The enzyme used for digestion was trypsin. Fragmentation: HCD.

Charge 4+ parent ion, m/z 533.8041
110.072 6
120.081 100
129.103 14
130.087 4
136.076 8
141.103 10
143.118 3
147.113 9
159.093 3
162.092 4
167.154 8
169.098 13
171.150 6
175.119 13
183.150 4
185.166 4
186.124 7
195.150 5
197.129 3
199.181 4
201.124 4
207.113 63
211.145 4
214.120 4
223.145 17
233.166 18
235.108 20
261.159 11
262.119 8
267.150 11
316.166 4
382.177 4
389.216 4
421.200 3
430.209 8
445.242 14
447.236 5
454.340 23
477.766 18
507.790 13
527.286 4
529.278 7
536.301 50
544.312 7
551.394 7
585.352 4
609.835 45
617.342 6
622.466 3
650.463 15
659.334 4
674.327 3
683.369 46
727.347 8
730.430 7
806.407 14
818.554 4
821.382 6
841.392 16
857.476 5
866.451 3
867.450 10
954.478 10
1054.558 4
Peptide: KLVLPVPAFNVINGGSHAGNK
Match confidence: 99%
PTMs: none | Chemical formula: C97H158N28O26 | Explained intensity: 33% | Cleavages seen: 10 of 20 | Order not fixed by the main ion series: K1-L4, P7-A8, F9-V11, G14-H17, A18-G19
Labelled peaks: 147.11 y1, 261.16 y2, 389.22 y4, 727.35 y8, 841.39 y9, 421.20 y9^2, 954.48 y10, 454.34 b4, 551.39 b5, 650.46 b6, 818.55 b8, 129.10 y1-H2O, 130.09 y1-NH3, 622.47 a6, 316.17 PAF internal, 430.21 PAFN internal, 529.28 PAFNV internal, 110.07 H immonium, 120.08 F immonium
Likely also present: FLFDVPNSK (2+, m/z 533.78): 445.24 y4, 544.31 y5, 659.33 y6, 806.41 y7